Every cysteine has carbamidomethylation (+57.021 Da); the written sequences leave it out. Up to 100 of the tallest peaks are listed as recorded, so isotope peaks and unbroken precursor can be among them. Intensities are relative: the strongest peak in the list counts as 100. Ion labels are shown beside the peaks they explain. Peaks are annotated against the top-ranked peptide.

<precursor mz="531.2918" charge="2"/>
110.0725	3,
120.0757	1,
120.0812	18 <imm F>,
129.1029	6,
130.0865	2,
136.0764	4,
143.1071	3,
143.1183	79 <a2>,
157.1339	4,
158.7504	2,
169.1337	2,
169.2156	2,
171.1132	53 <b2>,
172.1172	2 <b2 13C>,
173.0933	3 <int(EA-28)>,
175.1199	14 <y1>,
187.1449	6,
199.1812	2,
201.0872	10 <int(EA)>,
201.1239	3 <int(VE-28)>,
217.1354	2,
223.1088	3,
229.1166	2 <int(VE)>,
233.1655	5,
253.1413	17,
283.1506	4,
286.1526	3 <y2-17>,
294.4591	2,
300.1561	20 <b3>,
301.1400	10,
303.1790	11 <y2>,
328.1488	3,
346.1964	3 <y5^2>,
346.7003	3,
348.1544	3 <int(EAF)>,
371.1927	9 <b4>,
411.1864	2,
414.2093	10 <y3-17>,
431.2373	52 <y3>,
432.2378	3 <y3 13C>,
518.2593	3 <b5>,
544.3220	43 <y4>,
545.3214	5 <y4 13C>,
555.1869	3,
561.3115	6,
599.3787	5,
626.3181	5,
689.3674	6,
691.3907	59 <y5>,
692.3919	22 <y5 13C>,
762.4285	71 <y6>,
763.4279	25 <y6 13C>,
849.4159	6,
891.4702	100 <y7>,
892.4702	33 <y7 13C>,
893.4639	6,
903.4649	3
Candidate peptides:
1) AVEAFIQQR (confidence 99%)
Mods: none; Chemical formula: C47H76N14O14; Calculated mass: 1060.5665 Da; Mass error: +2.4 ppm; Explained intensity: 84%; Cleavages seen: 7 of 8; Source protein: Protein zyg-11 homolog B (ZYG11B, Q9C0D3); Location: 283-291; Order taken from the database: A1-V2

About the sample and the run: Sample origin: Homo sapiens. Digestion protease: trypsin. The technique used to fragment the peptides was HCD.